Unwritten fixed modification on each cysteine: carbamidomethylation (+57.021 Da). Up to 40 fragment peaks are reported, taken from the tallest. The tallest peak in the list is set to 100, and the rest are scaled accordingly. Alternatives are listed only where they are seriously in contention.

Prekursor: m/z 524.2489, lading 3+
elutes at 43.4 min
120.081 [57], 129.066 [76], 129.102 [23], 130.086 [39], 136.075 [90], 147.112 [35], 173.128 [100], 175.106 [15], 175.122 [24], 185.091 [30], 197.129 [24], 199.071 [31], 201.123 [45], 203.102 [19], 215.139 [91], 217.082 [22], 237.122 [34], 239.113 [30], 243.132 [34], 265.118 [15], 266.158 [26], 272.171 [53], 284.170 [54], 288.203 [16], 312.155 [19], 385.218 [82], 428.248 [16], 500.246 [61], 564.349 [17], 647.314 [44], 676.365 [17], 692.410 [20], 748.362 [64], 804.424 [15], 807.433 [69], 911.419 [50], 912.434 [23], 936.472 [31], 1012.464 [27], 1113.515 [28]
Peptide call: GAESITTYTFN[+0.9840]THK
Reliability: confident, 99%
Alternatives: nothing close
PTMs: deamidation on N11
Chemical formula: C69H103N17O25
Theoretical neutral mass: 1569.7311 Da
Precursor mass error: -4.0 ppm
Explained intensity: 77%
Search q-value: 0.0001
Protein match: Centromere protein V (Cenpv, Q9CXS4)
Protein's organism: Mus musculus
Measured neutral mass: 1569.725 Da
Order taken from the database: G1-A2, E3-I5
Fragment annotation:
| m/z | ion |
|---|---|
| 147.112 | y(1) |
| 284.170 | y(2) |
| 385.218 | y(3) |
| 500.246 | y(4) |
| 647.314 | y(5) |
| 748.362 | y(6) |
| 911.419 | y(7) |
| 1012.464 | y(8) |
| 1113.515 | y(9) |
| 129.066 | b(2) |
| 129.102 | y(1)-H2O |
| 130.086 | y(1)-NH3 |
| 266.158 | y(2)-H2O |
| 173.128 | int(SI-CO) |
| 175.106 | int(TT-CO) |
| 185.091 | int(TT-H2O) |
| 197.129 | int(IT-H2O) |
| 199.071 | int(ES-H2O) |
| 201.123 | int(SI) |
| 203.102 | int(TT) |
| 215.139 | int(IT) |
| 217.082 | int(ES) |
| 237.122 | int(TY-CO) |
| 239.113 | int(TH) |
| 265.118 | int(TY) |
| 120.081 | imm. F |
| 136.075 | imm. Y |

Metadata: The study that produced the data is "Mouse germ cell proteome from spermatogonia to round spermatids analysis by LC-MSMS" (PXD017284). Organism of origin: Mus musculus. The digesting enzyme was trypsin. The mass spectrometer used was Q Exactive HF, with HCD as the fragmentation method.